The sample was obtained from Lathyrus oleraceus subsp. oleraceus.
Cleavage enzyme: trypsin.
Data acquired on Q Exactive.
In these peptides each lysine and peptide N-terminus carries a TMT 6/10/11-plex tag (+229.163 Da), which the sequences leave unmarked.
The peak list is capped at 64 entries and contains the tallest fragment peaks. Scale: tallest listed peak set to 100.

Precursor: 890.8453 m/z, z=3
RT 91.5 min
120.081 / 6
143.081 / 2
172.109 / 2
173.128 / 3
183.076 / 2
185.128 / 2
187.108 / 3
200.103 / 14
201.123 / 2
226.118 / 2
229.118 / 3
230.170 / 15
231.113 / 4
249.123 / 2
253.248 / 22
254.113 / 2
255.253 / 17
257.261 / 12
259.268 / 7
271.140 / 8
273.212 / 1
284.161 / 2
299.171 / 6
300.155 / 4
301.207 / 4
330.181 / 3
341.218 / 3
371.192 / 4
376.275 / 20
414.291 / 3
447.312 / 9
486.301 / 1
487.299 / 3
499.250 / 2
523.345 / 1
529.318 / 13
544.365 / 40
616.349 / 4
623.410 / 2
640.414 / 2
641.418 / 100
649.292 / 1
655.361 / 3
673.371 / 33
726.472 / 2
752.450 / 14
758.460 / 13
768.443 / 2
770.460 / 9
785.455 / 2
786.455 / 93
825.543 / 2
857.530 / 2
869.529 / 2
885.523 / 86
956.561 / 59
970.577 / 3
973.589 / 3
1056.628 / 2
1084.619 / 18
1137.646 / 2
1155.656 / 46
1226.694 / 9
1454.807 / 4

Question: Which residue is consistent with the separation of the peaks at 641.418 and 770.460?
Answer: With a residue mass of 129.043, glutamate (E) matches the gap of 129.042.

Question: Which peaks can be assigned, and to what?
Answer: 376.275 y1 +K; 447.312 y2 +A; 544.365 y3 +P; 641.418 y4 +P; 770.460 y5 +E; 869.529 y6 +V; 970.577 y7 +T; 301.207 b1 +A; 414.291 b2 +L; 529.318 b3 +D; 616.349 b4 +S; 673.371 b5 +G; 786.455 b6 +I; 885.523 b7 +V; 956.561 b8 +A; 1084.619 b9 +Q; 1155.656 b10 +A; 1226.694 b11 +A; 1454.807 b13 +LD; 623.410 y4-H2O; 752.450 y5-H2O; 655.361 b5-H2O; 768.443 b6-H2O; 1137.646 b10-H2O; 273.212 a1; 758.460 a6; 857.530 a7; 1056.628 a9; 143.081 internal AA; 172.109 internal AQ-CO; 173.128 internal TV-CO; 185.128 internal AL; 200.103 internal AQ; 201.123 internal TV; 229.118 internal LD; 231.113 internal FT-H2O; 249.123 internal FT; 271.140 internal AQA; 299.171 internal VAQ; 300.155 internal ALD; 341.218 internal GIVA; 371.192 internal AALD; 120.081 Imm-F; 230.170 cleaved tag

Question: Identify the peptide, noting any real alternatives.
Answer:
* ALDSGIVAQAALDVFTVEPPAK [0.99]